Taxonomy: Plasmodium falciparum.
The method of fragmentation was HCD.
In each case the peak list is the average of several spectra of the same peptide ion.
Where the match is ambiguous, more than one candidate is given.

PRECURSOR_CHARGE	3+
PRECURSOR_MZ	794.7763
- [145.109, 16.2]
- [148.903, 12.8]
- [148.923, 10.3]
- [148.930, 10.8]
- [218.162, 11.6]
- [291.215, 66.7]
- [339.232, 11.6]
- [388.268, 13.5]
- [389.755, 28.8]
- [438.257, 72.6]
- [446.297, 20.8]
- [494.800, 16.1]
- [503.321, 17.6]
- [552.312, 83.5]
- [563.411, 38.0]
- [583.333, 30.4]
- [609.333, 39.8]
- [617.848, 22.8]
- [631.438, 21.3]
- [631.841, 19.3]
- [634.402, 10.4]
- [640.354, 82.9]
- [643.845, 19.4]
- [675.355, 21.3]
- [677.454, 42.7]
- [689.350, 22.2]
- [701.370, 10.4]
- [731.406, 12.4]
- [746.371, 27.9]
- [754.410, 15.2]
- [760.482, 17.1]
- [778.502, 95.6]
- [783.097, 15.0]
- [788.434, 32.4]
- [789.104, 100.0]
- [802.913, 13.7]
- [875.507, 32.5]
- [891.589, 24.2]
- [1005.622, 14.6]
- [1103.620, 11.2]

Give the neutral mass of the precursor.
2381.307 Da, i.e. (m/z − 1.00728) × 3.

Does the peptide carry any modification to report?
Yes, the peptide carries an iTRAQ 4-plex tag on the N-terminus, an iTRAQ 4-plex tag on K3, carbamidomethylation on C9, an iTRAQ 4-plex tag on K14 and an iTRAQ 4-plex tag on K15.

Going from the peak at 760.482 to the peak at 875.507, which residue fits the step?
Between the peaks lies a gap of 115.025, matching aspartate (D), for which the residue mass is 115.027.

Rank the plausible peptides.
{"[iTRAQ4plex]-TIK[iTRAQ4plex]EDLDNC[Carbamidomethyl]NITNK[iTRAQ4plex]K[iTRAQ4plex]": 0.99}

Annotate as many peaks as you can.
{"intact tag": 145.109, "a1": 218.162, "y1": 291.215, "y3++": 339.232, "y4++": 389.755, "b5++": 438.257, "y5++": 446.297, "b6++": 494.800, "y6++": 503.321, "b7++": 552.312, "y2": 563.411, "y7++": 583.333, "b8++": 609.333, "b3": 631.438, "y8-NH3++": 631.841, "y8++": 640.354, "y3": 677.454, "b9++": 689.350, "b10++": 746.371, "y10++": 754.410, "b4": 760.482, "y4": 778.502, "p-NH3+++": 789.104, "b11++": 802.913, "b5": 875.507, "y5": 891.589, "y6": 1005.622, "b7": 1103.620}